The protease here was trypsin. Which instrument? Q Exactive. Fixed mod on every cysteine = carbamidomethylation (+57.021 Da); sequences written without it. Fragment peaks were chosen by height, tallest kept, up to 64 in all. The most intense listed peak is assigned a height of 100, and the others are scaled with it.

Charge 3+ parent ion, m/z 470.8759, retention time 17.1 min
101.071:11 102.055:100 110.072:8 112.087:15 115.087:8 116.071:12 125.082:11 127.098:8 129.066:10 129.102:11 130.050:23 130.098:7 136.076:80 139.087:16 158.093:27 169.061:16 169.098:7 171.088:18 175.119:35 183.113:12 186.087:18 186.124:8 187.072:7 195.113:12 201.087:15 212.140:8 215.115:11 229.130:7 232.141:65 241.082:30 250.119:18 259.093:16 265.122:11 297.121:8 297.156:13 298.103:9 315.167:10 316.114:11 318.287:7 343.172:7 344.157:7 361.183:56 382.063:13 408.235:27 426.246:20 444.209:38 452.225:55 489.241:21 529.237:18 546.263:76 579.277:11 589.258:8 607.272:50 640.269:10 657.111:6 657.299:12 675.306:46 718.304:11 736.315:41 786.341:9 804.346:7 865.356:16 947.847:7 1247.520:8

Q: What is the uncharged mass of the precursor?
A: The calculation (m/z − 1.00728) × 3 returns 1409.606 Da.

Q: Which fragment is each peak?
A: 175.119 -> y1+ +R, 232.141 -> y2+ +G, 361.183 -> y3+ +E, 489.241 -> y4+ +Q, 546.263 -> y5+ +G, 675.306 -> y6+ +E, 804.346 -> y7+ +E, 186.124 -> b2+ +KG, 315.167 -> b3+ +E, 444.209 -> b4+ +E, 607.272 -> b5+ +Y, 736.315 -> b6+ +E, 865.356 -> b7+ +E, 158.093 -> y1-NH3+, 215.115 -> y2-NH3+, 343.172 -> y3-H2O+, 344.157 -> y3-NH3+, 529.237 -> y5-NH3+, 265.122 -> y5-NH3++, 657.299 -> y6-H2O+, 786.341 -> y7-H2O+, 169.098 -> b2-NH3+, 297.156 -> b3-H2O+, 589.258 -> b5-H2O+, 718.304 -> b6-H2O+, 579.277 -> a5+, 169.061 -> int. GE-H2O, 186.087 -> int. GQ, 187.072 -> int. GE, 241.082 -> int. EE-H2O, 259.093 -> int. EE, 298.103 -> int. GEE-H2O, 316.114 -> int. GEE, 101.071 -> immonium Q, 102.055 -> immonium E, 112.087 -> immonium R-NH3, 136.076 -> immonium Y

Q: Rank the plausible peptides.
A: KGEEYEEGQEGR
Posterior probability: 99%
Not ruled out: -